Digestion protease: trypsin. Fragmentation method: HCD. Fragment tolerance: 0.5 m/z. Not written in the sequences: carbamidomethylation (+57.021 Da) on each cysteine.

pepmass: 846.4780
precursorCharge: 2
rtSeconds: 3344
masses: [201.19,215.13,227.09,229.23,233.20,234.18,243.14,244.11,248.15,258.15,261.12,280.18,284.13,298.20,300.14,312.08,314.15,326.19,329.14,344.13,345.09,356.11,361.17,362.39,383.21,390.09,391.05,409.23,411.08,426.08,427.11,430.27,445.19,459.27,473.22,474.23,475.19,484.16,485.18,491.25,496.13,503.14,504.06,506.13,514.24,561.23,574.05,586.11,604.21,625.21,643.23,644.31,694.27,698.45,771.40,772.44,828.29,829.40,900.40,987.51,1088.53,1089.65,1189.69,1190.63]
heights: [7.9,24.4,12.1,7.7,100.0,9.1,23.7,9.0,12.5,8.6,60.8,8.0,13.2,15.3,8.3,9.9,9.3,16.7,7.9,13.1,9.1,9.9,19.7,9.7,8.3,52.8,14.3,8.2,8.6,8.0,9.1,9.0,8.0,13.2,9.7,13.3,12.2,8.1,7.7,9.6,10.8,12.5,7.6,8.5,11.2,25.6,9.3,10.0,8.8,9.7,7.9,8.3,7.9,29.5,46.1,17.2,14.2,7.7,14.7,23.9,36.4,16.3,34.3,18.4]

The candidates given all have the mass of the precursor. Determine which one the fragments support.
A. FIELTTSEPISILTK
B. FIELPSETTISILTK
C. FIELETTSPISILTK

Option: A; peptide: FIELTTSEPISILTK. In terms of matched b and y ions, the counts are 13 for A, 8 for B and 9 for C.

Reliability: very high, 99%
Fragment assignments: 233.20 a2, 243.14 b2-H2O, 248.15 y2, 261.12 b2, 344.13 y3-NH3, 361.17 y3, 390.09 b3, 391.05 b3+i, 474.23 y4, 503.14 b4, 561.23 y5, 604.21 b5, 771.40 y7, 772.44 y7+i, 900.40 y8, 987.51 y9, 1088.53 y10, 1089.65 y10+i, 1189.69 y11, 1190.63 y11+i